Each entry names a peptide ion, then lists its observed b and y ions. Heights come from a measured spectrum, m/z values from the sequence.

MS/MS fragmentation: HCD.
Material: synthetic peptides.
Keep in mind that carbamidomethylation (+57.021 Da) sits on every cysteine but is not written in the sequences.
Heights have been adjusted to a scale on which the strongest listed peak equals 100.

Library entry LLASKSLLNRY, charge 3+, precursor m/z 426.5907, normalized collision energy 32
182.08 | 13 (y(1))
227.18 | 19 (b(2))
338.18 | 7 (y(2))
447.26 | 38 (y(7)^2)
452.23 | 26 (y(3))
490.78 | 35 (y(8)^2)
526.30 | 70 (y(9)^2)
565.31 | 40 (y(4))
582.84 | 39 (y(10)^2)
600.37 | 3 (b(6))
678.39 | 34 (y(5))
765.43 | 100 (y(6))
893.52 | 10 (y(7))
980.55 | 9 (y(8))
1051.59 | 1 (y(9))

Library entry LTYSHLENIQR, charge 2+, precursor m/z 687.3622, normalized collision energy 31
175.12 | 18 (y(1))
215.14 | 67 (b(2))
303.18 | 12 (y(2))
416.26 | 5 (y(3))
455.25 | 71 (y(7)^2)
465.23 | 5 (b(4))
498.76 | 57 (y(8)^2)
530.30 | 26 (y(4))
580.30 | 69 (y(9)^2)
602.29 | 14 (b(5))
630.82 | 61 (y(10)^2)
659.35 | 67 (y(5))
715.38 | 13 (b(6))
772.43 | 100 (y(6))
844.42 | 5 (b(7))
909.49 | 63 (y(7))
958.46 | 8 (b(8))
996.52 | 66 (y(8))
1071.55 | 5 (b(9))
1159.59 | 38 (y(9))
1199.61 | 2 (b(10))
1260.63 | 4 (y(10))

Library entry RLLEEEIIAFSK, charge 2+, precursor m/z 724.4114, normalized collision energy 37
147.11 | 31 (y(1))
234.14 | 70 (y(2))
381.21 | 28 (y(3))
383.28 | 3 (b(3))
385.71 | 8 (b(6)^2)
442.25 | 7 (b(7)^2)
452.25 | 21 (y(4))
498.79 | 3 (b(8)^2)
512.32 | 10 (b(4))
534.31 | 1 (b(9)^2)
565.33 | 6 (y(5))
641.36 | 15 (b(5))
678.42 | 1 (y(6))
770.40 | 95 (b(6))
883.49 | 100 (b(7))
936.50 | 1 (y(8))
996.57 | 40 (b(8))
1067.61 | 56 (b(9))
1214.68 | 13 (b(10))
1301.71 | 5 (b(11))

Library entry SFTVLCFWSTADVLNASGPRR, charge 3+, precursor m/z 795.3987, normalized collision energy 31
175.12 | 14 (y(1))
235.11 | 28 (b(2))
336.16 | 24 (b(3))
435.22 | 6 (b(4))
485.29 | 23 (y(4))
542.80 | 3 (y(10)^2)
578.32 | 4 (y(11)^2)
628.84 | 7 (y(12)^2)
643.36 | 2 (y(6))
672.35 | 24 (y(13)^2)
757.41 | 3 (y(7))
765.39 | 39 (y(14)^2)
838.93 | 50 (y(15)^2)
870.49 | 2 (y(8))
918.94 | 99 (y(16)^2)
969.56 | 14 (y(9))
975.49 | 100 (y(17)^2)
1025.02 | 32 (y(18)^2)
1075.54 | 33 (y(19)^2)
1084.59 | 2 (y(10))
1155.62 | 2 (y(11))
1256.67 | 2 (y(12))
1343.70 | 3 (y(13))

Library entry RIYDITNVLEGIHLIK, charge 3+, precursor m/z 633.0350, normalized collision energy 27
147.11 | 11 (y(1))
260.20 | 5 (y(2))
331.19 | 1 (b(5)^2)
340.73 | 4 (y(6)^2)
373.28 | 6 (y(3))
381.71 | 9 (b(6)^2)
405.25 | 6 (y(7)^2)
438.73 | 12 (b(7)^2)
461.79 | 26 (y(8)^2)
488.27 | 40 (b(8)^2)
510.34 | 14 (y(4))
511.32 | 9 (y(9)^2)
544.81 | 8 (b(9)^2)
548.28 | 18 (b(4))
568.35 | 8 (y(10)^2)
609.33 | 3 (b(10)^2)
618.87 | 4 (y(11)^2)
623.42 | 4 (y(5))
661.37 | 34 (b(5))
675.41 | 3 (y(12)^2)
680.45 | 51 (y(6))
762.41 | 20 (b(6))
762.91 | 19 (b(13)^2)
809.49 | 84 (y(7))
819.45 | 24 (b(14)^2)
876.00 | 26 (b(15)^2)
876.46 | 100 (b(7))
922.57 | 78 (y(8))
975.53 | 60 (b(8))
1021.64 | 11 (y(9))
1088.61 | 7 (b(9))
1135.68 | 8 (y(10))
1236.73 | 2 (y(11))
1274.67 | 5 (b(11))
1387.76 | 2 (b(12))

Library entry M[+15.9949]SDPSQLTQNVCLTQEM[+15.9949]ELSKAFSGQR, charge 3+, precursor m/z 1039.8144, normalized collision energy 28
175.12 | 29 (y(1))
235.07 | 79 (b(2))
350.10 | 92 (b(3))
534.19 | 20 (b(5))
594.30 | 38 (y(5))
665.34 | 69 (y(6))
775.33 | 36 (b(7))
793.43 | 34 (y(7))
814.39 | 27 (y(14)^2)
880.46 | 44 (y(8))
950.95 | 51 (y(16)^2)
993.55 | 19 (y(9))
1000.48 | 17 (y(17)^2)
1057.50 | 41 (y(18)^2)
1121.53 | 53 (y(19)^2)
1172.06 | 100 (y(20)^2)
1228.60 | 61 (y(21)^2)
1292.63 | 22 (y(22)^2)
1384.67 | 53 (y(24)^2)

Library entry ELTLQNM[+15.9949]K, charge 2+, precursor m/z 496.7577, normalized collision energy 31
147.11 | 8 (y(1))
243.13 | 25 (b(2))
294.15 | 16 (y(2))
325.17 | 14 (y(5)^2)
375.69 | 12 (y(6)^2)
408.19 | 57 (y(3))
432.24 | 3 (y(7)^2)
536.25 | 86 (y(4))
585.32 | 21 (b(5))
649.33 | 59 (y(5))
750.38 | 100 (y(6))
863.47 | 2 (y(7))

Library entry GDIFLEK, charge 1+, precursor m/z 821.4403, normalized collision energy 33
147.11 | 16 (y(1))
173.06 | 2 (b(2))
276.16 | 31 (y(2))
286.14 | 100 (b(3))
389.24 | 44 (y(3))
433.21 | 54 (b(4))
536.31 | 28 (y(4))
546.29 | 13 (b(5))
649.39 | 19 (y(5))
675.33 | 3 (b(6))

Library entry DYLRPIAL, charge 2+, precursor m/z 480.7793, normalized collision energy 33
132.10 | 58 (y(1))
203.14 | 25 (y(2))
274.64 | 4 (b(4)^2)
279.10 | 18 (b(2))
323.17 | 11 (b(5)^2)
392.18 | 2 (b(3))
413.28 | 6 (y(4))
548.28 | 32 (b(4))
569.38 | 37 (y(5))
645.34 | 6 (b(5))
682.46 | 100 (y(6))
758.42 | 40 (b(6))
829.46 | 46 (b(7))
845.52 | 1 (y(7))

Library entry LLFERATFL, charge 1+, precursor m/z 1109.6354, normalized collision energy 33
227.18 | 10 (b(2))
374.24 | 7 (b(3))
503.29 | 7 (b(4))
607.36 | 30 (y(5))
659.39 | 25 (b(5))
730.42 | 10 (b(6))
831.47 | 9 (b(7))
978.54 | 22 (b(8))
996.55 | 100 (y(8))